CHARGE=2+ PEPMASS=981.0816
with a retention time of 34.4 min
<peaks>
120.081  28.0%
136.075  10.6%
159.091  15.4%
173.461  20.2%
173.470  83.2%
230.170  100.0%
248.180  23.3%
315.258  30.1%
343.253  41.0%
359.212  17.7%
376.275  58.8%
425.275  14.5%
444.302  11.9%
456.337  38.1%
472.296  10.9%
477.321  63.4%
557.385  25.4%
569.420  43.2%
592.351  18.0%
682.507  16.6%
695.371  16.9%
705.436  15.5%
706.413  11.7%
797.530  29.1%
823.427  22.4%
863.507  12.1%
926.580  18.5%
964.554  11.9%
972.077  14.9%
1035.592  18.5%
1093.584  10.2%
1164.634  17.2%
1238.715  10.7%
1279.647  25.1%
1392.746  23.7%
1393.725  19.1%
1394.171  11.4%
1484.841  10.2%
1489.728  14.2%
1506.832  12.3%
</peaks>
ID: (+229.16)-ILLLDEATSALDTK(+229.16) - 0.99
Chemical formula: C82[13C]8H155N17[15N]2O28; Calculated monoisotopic mass: 1960.1498 Da; Precursor error: -0.6 ppm; Backbone bonds with an ion: 12 of 13; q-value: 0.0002; From protein: Mating factor A secretion protein STE6-like protein (CTHT_0025690, G0S617); Residues: 606-619; Measured neutral mass: 1960.149 Da
Peak identities: intact tag at 230.170 | y2 at 477.321 | y1 at 376.275 | b3 at 569.420 | b1 at 343.253 | b2 at 456.337 | a1 at 315.258 | b5 at 797.530 | y10 at 1279.647 | y11 at 1392.746 | b6 at 926.580 | y8 at 1035.592 | y3 at 592.351 | y9 at 1164.634 | b4 at 682.507 | y4 at 705.436 | precursor-18(2+) at 972.077 | y6 at 863.507 | y7 at 964.554 | b10-18 at 1238.715 | b12 at 1484.841

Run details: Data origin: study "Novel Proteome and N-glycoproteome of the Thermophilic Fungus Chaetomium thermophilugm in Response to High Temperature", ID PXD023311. In terms of species, the sample is from Thermochaetoides thermophila. Conditions of this sample: strain: CGMCC 3.17990; material: mycelium; medium: CCM medium; time: 3 days growth; temperature: 30, 50 and 55 °C mixed in one TMT set; fraction: 3. The proteins had been digested by trypsin. MS/MS on Q Exactive Plus, fragmentation by HCD.